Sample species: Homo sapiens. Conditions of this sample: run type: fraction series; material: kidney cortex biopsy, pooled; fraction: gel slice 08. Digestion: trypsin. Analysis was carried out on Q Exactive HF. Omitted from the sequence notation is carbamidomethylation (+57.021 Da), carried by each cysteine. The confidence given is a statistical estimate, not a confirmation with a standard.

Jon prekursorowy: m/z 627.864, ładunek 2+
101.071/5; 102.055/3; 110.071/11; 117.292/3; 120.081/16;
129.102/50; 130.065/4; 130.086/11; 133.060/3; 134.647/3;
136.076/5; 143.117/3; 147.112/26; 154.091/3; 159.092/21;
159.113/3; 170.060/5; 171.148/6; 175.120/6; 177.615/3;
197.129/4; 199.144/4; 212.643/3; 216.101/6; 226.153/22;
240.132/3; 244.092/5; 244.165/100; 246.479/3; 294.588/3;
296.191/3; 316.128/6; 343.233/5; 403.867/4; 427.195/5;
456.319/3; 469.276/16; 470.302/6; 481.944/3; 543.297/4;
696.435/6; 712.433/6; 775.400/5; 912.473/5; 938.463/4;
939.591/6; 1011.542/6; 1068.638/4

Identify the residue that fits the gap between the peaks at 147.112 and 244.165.
The difference is 97.053, which corresponds to proline (P), residue mass 97.053.

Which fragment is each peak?
y(2) 244.17; y(1)-H2O 129.10; y(1) 147.11; y(2)-H2O 226.15; Imm-W 159.09; int. VQQL 469.28; y(1)-NH3 130.09; y(8) 939.59; y(6) 712.43; b(2) 316.13; y(8)++ 470.30; y(3) 343.23; Imm-Q 101.07; b(3)-NH3 427.20; b(4) 543.30; int. VP 197.13; y(9) 1068.64; y(4) 456.32; Imm-E 102.06

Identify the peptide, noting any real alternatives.
WEKVQQLVPK
Confidence in the match: confident

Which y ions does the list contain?
y1, y2, y3, y4, y6, y8 and y9.